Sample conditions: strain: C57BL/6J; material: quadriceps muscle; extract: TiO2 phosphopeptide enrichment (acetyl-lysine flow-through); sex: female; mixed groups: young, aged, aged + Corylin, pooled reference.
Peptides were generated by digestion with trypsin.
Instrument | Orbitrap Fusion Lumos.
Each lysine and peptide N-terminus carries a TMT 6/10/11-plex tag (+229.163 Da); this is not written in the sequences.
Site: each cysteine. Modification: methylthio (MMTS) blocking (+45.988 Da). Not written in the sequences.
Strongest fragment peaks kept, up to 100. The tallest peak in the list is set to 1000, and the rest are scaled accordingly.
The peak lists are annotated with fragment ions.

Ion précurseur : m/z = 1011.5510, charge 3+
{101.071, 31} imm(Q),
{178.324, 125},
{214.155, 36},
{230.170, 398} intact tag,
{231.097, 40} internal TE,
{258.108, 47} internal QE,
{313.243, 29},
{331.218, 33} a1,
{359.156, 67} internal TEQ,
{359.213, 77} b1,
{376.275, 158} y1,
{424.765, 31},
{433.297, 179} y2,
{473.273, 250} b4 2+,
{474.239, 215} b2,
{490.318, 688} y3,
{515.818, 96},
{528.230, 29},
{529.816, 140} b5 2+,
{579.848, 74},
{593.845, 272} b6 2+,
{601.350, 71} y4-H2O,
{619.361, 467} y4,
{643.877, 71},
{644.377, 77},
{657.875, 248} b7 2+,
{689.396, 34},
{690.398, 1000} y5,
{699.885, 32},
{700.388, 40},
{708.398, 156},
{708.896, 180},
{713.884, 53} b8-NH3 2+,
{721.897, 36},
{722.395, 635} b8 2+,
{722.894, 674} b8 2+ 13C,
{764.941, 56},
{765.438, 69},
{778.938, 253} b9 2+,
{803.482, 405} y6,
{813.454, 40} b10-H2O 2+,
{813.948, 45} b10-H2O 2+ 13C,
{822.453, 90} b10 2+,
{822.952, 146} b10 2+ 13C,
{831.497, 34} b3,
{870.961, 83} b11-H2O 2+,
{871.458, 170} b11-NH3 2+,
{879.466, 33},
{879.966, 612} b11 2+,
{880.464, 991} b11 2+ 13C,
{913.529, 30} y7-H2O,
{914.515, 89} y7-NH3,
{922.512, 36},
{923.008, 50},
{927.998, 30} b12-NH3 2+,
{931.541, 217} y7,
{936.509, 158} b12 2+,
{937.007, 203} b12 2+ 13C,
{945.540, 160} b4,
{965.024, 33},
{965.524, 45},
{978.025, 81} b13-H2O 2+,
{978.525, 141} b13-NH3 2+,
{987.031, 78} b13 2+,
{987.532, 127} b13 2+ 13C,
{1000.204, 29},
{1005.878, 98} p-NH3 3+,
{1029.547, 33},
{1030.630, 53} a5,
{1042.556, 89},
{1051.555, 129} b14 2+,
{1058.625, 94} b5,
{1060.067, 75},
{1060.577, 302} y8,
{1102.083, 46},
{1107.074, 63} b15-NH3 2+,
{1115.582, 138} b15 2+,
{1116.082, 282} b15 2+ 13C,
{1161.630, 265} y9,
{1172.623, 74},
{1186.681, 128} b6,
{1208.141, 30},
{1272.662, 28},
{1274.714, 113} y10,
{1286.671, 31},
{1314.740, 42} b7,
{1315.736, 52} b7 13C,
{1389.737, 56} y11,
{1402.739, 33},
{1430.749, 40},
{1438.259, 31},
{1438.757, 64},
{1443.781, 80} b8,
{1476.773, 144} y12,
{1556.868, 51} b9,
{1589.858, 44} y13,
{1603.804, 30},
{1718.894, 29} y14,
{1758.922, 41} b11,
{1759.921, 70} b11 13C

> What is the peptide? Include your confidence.
1) EN(deam)KNLQQEISDLTEQIAEGGK | near certain, 99%

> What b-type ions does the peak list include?
b1, b2, b3, b4, b5, b6, b7, b8, b9, b10, b11, b12, b13, b14 and b15.